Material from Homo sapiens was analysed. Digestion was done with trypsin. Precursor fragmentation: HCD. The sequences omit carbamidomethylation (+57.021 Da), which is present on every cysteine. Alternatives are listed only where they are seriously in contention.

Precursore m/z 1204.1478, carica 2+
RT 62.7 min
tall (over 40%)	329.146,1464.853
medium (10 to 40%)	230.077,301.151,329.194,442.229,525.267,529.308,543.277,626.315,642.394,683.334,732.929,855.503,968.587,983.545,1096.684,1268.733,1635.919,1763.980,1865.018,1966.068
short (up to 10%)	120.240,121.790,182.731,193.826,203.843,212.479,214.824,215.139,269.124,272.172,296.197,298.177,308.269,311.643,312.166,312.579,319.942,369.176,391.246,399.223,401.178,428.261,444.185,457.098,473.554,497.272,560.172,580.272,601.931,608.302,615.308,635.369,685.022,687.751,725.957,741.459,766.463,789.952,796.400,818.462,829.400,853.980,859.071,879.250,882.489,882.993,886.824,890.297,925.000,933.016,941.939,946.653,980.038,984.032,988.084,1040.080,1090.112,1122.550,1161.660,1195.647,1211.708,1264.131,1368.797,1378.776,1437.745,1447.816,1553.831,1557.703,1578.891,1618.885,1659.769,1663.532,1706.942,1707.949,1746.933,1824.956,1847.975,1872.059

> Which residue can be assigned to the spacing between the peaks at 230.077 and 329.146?
The spacing comes out at 99.069. That corresponds to valine (V), residue mass 99.068.

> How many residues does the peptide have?
It contains 24 residues.

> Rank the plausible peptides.
[Carbamyl]-ADVLTTGAGNPVGDKLNVITVGPR
ID confidence: secure, 99%

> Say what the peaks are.
272.17 -> y2 +PR, 329.19 -> y3 +G, 428.26 -> y4 +V, 529.31 -> y5 +T, 642.39 -> y6 +I, 741.46 -> y7 +V, 855.50 -> y8 +N, 968.59 -> y9 +L, 1096.68 -> y10 +K, 1211.71 -> y11 +D, 1268.73 -> y12 +G, 1464.85 -> y14 +PV, 732.93 -> y14(2+), 1578.89 -> y15 +N, 789.95 -> y15(2+), 1635.92 -> y16 +G, 818.46 -> y16(2+), 1706.94 -> y17 +A, 853.98 -> y17(2+), 1763.98 -> y18 +G, 882.49 -> y18(2+), 1865.02 -> y19 +T, 933.02 -> y19(2+), 1966.07 -> y20 +T, 983.55 -> y20(2+), 1040.08 -> y21(2+) +L, 230.08 -> b2 +[Carbamyl]-AD, 329.15 -> b3 +V, 442.23 -> b4 +L, 543.28 -> b5 +T, 829.40 -> b9, 312.17 -> y3-NH3, 1447.82 -> y14-NH3, 1618.89 -> y16-NH3, 1746.93 -> y18-NH3, 525.27 -> b5-H2O, 626.32 -> b6-H2O, 683.33 -> b7-H2O, 1122.55 -> b12-NH3, 301.15 -> a3, 1195.65 -> p-NH3(2+), 215.14 -> LT internal, 269.12 -> GNP internal, 369.18 -> PVGD internal, 497.27 -> PVGDK internal, 882.99 -> y18(2+) 13C, 1707.95 -> y17 13C

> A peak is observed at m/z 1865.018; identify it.
The annotation at m/z 1865.018 is y19, which stands for the last 19 residues (TGAGNPVGDKLNVITVGPR), charge 1+.